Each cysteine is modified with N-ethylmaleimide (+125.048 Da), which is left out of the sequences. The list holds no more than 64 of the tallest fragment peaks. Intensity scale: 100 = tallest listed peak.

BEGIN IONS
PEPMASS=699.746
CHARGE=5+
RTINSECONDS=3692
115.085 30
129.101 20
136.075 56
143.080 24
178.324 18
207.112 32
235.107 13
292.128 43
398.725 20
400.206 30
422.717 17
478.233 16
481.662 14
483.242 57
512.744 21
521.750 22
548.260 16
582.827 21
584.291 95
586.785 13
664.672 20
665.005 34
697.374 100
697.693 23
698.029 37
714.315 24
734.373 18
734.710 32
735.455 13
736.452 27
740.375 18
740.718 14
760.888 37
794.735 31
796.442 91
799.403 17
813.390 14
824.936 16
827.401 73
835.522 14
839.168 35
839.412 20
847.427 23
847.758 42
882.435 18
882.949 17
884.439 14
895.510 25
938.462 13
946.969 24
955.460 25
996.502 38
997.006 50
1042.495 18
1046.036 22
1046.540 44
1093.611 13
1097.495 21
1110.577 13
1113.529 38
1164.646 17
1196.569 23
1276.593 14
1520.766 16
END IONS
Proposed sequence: AANDREGLQSAYQVVEDKPTGACAVVITGHNR - very strong, 99%
Modifications: only the fixed ones; Molecular formula: C147H236N46O51S; Calculated mass: 3493.7008 Da; Share of listed intensity explained: 75%; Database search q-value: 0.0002; Observed mass: 3493.694 Da; Order taken from the database: N3-G7, E16-D17, P19-A24, G29-R32
Peak annotations: y(6) (697.374), y(5) (584.291), y(7) (796.442), b(8) (827.401), y(4) (483.242), imm(Y) (136.075), y(18)++ M+1 (997.006), y(19)++ M+1 (1046.540), int(YQ) (292.128), y(23)+++ M+1 (847.758), b(11) (1113.529), y(18)++ (996.502), y(14)++ (760.888), y(19)+++ M+1 (698.029), y(18)+++ M+1 (665.005), int(AY-CO) (207.112), y(21)+++ (794.735), a(2) (115.085), b(9) (955.460), y(8) (895.510), b(2) (143.080), y(17)++ (946.969), b(7) (714.315), y(23)+++ (847.427), y(19)+++ (697.693), b(10)++ (521.750), y(19)++ (1046.036), b(10)-H2O++ (512.744), y(7)++ (398.725), y(18)+++ (664.672), y(20)+++ (740.375), b(10) (1042.495), a(8) (799.403), b(11)-H2O++ (548.260), y(14) (1520.766), b(9)++ (478.233), y(15)++ (824.936), b(12) (1276.593), y(17)-NH3++ (938.462), int(AY) (235.107)

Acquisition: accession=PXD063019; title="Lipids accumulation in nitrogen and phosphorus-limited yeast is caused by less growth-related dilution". Species in the dataset: Yarrowia lipolytica and Rhodotorula toruloides. Conditions of this sample: strain: IFO0880; material: cells; method: label-free data-dependent acquisition, Orbitrap Fusion Lumos. Protein digestion was performed with trypsin. The data were collected using HCD fragmentation.